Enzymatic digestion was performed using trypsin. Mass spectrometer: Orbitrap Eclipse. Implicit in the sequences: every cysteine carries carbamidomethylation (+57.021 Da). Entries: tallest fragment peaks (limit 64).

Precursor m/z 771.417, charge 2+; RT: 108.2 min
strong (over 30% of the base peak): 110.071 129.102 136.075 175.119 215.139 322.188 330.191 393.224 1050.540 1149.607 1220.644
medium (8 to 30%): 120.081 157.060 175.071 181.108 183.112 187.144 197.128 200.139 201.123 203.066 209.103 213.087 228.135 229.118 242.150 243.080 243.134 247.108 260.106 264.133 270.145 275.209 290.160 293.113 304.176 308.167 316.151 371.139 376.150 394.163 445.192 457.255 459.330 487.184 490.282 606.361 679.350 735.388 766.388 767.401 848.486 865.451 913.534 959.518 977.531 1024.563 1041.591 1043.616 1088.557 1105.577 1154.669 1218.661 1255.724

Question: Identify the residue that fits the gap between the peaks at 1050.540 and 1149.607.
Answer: A residue mass of 99.068, that of valine (V), matches the observed gap of 99.067.

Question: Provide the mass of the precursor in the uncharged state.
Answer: 1540.819 Da, found by subtracting 1.00728 from the m/z and multiplying the difference by 2.

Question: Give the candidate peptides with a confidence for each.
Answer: ALHAVGQVFEAMIR, 0.99

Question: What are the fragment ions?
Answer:
m/z 110.07: imm H
m/z 120.08: imm F
m/z 175.12: y_1
m/z 181.11: int. HA-CO
m/z 200.14: int. QV-CO
m/z 209.10: int. HA
m/z 228.14: int. QV
m/z 304.18: b_3-H2O
m/z 322.19: b_3
m/z 393.22: b_4
m/z 490.28: y_4
m/z 679.35: y_12++
m/z 766.39: y_6
m/z 865.45: y_7
m/z 1050.54: y_9
m/z 1105.58: b_11-H2O
m/z 1149.61: y_10
m/z 1220.64: y_11
Another precursor seems to contribute: SDLEMQYETLQEELM[+15.9949]ALKK, 3+, precursor 772.37. Ions: b_2 203.07, y_2 275.21, b_3 316.15, b_4 445.19, y_4 459.33, y_5 606.36, y_7 848.49, y_8 977.53